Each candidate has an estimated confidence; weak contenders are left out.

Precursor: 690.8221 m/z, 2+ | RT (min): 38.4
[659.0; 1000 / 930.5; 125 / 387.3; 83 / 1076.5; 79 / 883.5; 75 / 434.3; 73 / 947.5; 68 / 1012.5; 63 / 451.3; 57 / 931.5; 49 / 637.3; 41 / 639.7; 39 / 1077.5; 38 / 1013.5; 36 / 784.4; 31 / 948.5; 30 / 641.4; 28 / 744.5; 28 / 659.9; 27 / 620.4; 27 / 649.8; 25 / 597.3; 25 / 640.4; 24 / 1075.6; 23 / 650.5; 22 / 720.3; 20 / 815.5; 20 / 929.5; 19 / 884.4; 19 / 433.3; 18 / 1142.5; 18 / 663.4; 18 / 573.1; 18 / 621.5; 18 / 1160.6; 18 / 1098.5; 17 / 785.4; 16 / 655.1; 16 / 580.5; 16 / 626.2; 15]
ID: [iTRAQ8plex]-EYFADM[Oxidation]ER
Reliability: almost certain
Mass error: -2.7 ppm
Explained intensity: 25%
Bonds covered: 5 of 7
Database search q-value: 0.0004
Observed mass: 1379.630 Da
Peak identities: b1 (434.3) | y3 (451.3) | b2 (597.3) | y5-NH3 (620.4) | y5 (637.3) | b3 (744.5) | y6 (784.4) | y6 M+1 (785.4) | b4 (815.5) | b5 (930.5) | b5 M+1 (931.5) | y7 (947.5) | y7 M+1 (948.5)

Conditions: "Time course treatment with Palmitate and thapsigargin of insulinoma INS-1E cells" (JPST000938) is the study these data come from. Organism: Rattus rattus. Sample conditions: material: INS-1E insulinoma cells; strain: INS-1E. The sample was digested using trypsin. Spectra were recorded on LTQ Orbitrap Velos using CID fragmentation. Expect fragment mass errors of up to 0.5 m/z.